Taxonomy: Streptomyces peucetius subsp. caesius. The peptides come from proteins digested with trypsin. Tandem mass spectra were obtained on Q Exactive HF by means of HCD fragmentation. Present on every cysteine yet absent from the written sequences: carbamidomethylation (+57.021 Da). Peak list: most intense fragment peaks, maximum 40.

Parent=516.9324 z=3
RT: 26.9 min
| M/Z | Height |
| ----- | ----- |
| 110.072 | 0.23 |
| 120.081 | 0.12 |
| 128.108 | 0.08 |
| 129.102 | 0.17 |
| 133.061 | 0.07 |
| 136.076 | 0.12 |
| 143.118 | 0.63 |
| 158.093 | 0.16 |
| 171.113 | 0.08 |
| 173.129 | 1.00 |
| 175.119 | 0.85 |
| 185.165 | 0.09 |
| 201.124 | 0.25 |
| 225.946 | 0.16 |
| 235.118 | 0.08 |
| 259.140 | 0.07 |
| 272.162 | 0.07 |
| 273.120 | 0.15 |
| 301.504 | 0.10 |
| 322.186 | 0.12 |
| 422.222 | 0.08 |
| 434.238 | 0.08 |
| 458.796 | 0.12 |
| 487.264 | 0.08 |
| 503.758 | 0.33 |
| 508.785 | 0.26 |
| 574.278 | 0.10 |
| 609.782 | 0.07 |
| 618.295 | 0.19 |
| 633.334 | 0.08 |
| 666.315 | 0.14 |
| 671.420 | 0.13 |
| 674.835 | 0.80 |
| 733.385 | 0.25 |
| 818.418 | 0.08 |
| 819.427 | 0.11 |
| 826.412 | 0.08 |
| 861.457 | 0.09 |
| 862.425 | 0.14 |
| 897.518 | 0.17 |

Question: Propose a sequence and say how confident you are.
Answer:
* TVINDYAERPNTR 0.99

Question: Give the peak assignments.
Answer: a2+ at 173.129; y1+ at 175.119; y11++ at 674.835; y8++ at 503.758; b2+ at 201.124; y10++ at 618.295; y1-NH3+ at 158.093; y11-NH3++ at 666.315; y5++ at 322.186; immonium Y at 136.076; y4+ at 487.264; y7-NH3+ at 826.412; y7++ at 422.222; y10-NH3++ at 609.782; y2-NH3+ at 259.140